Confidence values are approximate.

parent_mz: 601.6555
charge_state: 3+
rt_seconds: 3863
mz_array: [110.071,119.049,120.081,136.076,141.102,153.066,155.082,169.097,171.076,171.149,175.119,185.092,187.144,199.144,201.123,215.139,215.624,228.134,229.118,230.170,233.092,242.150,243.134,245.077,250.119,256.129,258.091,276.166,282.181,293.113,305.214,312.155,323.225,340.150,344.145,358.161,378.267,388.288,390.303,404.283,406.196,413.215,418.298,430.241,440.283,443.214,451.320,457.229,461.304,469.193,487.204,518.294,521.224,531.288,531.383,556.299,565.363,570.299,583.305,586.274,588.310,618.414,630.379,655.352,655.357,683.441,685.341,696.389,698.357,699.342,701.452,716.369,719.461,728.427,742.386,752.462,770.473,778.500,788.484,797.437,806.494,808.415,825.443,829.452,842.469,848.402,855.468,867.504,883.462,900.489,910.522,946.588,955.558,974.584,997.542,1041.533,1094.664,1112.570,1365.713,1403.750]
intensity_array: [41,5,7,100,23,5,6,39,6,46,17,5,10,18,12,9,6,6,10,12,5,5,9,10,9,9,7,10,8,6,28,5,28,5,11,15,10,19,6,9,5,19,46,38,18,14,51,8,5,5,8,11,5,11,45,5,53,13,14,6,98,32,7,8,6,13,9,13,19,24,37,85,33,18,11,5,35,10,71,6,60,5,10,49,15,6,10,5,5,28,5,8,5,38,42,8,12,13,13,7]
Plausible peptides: {"VVEDIEYLNYNK[TMTpro]": "very strong, 99%"}
Modified residues: a TMTpro tag on K12 | Chemical formula: C76[13C]7H128N16[15N]2O26 | Matched intensity: 20% | Backbone bonds with an ion: 9 of 11 | Residues the ladder does not order: E3-D4
Interpreted peaks:
- 136.076: immonium Y
- 171.149: a2
- 199.144: b2
- 305.214: intact tag
- 443.214: b4
- 451.320: y1
- 556.299: b5
- 565.363: y2
- 685.341: b6
- 728.427: y3
- 825.443: y4-NH3
- 842.469: y4
- 848.402: b7
- 955.558: y5

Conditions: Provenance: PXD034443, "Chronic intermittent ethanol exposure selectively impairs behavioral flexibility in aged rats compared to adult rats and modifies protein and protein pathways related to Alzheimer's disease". The origin of the sample is Rattus norvegicus. The sample: material: hippocampus; time: young adult (8 weeks old at start); tmt mix: ethanol gavage and water gavage rats; fraction: 15. Protease for the digest: trypsin. The measurements were made on Q Exactive HF.